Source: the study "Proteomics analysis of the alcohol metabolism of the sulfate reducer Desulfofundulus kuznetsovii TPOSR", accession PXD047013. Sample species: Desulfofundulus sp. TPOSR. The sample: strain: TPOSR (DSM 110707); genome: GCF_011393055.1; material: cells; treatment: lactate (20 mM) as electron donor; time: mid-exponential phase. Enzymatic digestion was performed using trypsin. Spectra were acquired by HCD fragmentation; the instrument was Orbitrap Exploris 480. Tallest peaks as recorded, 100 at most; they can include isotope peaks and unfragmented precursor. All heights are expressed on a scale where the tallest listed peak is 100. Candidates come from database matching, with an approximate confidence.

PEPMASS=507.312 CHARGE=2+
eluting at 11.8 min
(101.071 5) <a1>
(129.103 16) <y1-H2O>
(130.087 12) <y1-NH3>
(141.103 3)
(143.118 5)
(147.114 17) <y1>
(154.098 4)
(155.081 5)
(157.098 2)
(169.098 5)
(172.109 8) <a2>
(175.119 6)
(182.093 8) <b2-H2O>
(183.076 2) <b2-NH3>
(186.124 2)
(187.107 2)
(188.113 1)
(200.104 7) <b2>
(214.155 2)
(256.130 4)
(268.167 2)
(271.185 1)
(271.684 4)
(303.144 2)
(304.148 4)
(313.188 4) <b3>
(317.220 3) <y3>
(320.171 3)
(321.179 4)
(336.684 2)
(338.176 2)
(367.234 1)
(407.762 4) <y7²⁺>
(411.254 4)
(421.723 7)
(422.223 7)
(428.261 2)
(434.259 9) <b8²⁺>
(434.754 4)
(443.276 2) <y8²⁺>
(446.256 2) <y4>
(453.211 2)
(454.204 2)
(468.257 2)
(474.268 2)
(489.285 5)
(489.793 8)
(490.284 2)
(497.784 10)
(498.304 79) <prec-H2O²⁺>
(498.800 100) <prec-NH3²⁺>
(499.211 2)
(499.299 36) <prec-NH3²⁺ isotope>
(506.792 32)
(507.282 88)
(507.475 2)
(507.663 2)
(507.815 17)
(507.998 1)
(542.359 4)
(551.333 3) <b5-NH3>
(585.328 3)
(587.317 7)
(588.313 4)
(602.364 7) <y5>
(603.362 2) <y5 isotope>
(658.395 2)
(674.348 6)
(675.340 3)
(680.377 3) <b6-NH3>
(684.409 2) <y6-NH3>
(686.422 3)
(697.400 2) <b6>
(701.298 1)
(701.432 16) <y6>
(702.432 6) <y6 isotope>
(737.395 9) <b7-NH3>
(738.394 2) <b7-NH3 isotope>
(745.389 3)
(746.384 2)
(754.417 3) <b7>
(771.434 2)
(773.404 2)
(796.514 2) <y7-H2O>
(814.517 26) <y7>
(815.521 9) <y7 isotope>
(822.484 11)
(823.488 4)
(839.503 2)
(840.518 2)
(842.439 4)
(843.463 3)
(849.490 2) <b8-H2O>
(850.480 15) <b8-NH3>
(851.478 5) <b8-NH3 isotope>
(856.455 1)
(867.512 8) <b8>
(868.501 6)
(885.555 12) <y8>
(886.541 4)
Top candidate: QAIVREGLK [near certain, 99%]
Calculated mass: 1012.6029 Da | Bonds covered: 8 of 8 | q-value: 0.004 | Cleavage: one end was not made by the enzyme | Residues the ladder does not order: none